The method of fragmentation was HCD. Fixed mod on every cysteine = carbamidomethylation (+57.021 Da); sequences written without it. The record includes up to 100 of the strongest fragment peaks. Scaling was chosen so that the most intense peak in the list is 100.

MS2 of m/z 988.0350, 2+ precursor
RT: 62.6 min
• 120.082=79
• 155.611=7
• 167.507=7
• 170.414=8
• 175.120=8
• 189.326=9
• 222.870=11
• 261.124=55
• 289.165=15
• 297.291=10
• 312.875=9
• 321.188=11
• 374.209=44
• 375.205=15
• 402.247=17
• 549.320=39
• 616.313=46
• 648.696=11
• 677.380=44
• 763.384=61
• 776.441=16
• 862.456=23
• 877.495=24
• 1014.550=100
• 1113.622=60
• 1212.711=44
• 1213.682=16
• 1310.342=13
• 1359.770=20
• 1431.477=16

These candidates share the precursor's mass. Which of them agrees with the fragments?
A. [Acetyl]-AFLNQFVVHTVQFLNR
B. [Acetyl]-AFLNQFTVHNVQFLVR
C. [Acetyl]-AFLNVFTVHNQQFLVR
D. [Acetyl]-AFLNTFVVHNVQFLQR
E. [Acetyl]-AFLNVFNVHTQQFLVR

Which one? A, [Acetyl]-AFLNQFVVHTVQFLNR. b and y ions with a match: 15 for A, 6 for B, 3 for C, 3 for D and 3 for E.

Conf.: near certain
Interpreted peaks:
- 175.120: y1
- 289.165: y2
- 402.247: y3
- 549.320: y4
- 677.380: y5
- 776.441: y6
- 877.495: y7
- 1014.550: y8
- 1113.622: y9
- 1212.711: y10
- 1359.770: y11
- 261.124: b2
- 374.209: b3
- 616.313: b5
- 763.384: b6
- 862.456: b7
- 375.205: internal FLN
- 120.082: Imm-F